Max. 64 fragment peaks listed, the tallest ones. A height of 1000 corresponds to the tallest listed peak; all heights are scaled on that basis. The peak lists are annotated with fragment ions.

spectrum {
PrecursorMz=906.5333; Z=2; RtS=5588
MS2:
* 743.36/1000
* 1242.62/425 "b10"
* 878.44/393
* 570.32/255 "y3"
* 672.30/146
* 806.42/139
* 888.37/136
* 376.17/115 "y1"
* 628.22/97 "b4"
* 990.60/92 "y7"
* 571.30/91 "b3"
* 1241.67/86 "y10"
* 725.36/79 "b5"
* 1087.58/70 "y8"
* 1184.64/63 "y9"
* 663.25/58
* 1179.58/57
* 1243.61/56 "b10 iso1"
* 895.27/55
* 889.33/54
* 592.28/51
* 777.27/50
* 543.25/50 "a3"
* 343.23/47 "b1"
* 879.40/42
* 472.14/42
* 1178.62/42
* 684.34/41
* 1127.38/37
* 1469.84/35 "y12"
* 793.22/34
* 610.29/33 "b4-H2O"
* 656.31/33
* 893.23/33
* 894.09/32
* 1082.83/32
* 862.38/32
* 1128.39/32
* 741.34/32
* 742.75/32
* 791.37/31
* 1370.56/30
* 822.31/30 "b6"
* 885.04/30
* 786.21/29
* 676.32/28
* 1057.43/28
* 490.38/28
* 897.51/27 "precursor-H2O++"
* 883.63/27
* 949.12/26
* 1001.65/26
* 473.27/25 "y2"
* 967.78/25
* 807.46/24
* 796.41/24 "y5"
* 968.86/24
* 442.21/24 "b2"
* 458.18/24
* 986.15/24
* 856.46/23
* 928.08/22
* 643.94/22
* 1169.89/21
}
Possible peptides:
- [+229.1629]-LVEGPPPPPEPPK[+229.1629] - 99%
Molecular formula: C80[13C]8H140N16[15N]2O22 | Mass error: -4.3 ppm | Share of listed intensity explained: 35% | Species: Homo sapiens | Stretches of unproven order: P9-E10

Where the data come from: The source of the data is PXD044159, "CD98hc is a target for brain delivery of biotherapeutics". Sample: Homo sapiens. Protease for the digest: trypsin. MS/MS on Orbitrap Fusion, fragmentation by CID. Fragment tolerance: 0.5 m/z.